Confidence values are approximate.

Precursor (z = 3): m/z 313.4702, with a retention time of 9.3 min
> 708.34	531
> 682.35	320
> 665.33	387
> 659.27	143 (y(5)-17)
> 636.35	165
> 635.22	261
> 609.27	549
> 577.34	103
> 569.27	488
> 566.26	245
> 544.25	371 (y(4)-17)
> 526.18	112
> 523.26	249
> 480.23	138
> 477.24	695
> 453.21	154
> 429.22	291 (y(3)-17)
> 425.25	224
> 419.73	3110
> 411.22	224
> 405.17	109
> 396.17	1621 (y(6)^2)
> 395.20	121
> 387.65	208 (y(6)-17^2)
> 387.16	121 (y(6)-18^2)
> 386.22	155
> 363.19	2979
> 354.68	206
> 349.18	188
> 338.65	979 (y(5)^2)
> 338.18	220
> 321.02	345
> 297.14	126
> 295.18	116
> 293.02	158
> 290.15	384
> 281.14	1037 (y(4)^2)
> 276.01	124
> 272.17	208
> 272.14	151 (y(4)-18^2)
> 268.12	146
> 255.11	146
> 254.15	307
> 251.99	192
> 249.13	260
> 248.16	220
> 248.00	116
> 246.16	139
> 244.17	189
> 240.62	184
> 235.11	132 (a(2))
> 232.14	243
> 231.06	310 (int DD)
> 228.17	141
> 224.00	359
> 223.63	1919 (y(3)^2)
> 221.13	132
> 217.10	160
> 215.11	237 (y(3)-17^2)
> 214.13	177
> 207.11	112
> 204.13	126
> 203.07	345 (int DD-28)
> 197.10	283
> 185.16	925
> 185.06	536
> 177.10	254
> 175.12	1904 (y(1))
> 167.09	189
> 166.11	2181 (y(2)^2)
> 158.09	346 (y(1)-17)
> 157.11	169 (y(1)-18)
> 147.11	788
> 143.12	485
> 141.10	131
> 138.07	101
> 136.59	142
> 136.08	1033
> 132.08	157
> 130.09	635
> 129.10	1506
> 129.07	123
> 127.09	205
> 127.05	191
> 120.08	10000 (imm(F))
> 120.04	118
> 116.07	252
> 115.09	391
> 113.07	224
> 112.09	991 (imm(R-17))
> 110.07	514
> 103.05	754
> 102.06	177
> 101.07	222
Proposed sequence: FDDDDRR
Estimated probability: 0.99
Other contenders: none
Modifications: none
Molecular formula: C37H55N13O16
Calculated monoisotopic mass: 937.3890 Da
Precursor mass error: -0.2 ppm
Explained intensity: 46%
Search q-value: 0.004
From protein: Lupus La protein homolog (Ssb, P32067)
Protein positions: 379-385
Organism: Mus musculus
Stretches of unproven order: none

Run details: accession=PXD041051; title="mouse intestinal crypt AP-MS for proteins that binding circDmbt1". The sample comes from Mus musculus. This study looks for mouse intestinal crypt proteins that bind the circular RNA circDmbt1. Crypt protein extracts were pulled down with a biotin-labelled circDmbt1 probe or a control probe and analysed by mass spectrometry. Conditions of this sample: material: intestinal crypt protein extract; treatment: circDmbt1 RNA probe pull-down; extract: biotin RNA probe pull-down eluate. The protease here was trypsin. For these measurements the instrument was Q Exactive and fragmentation was done by HCD.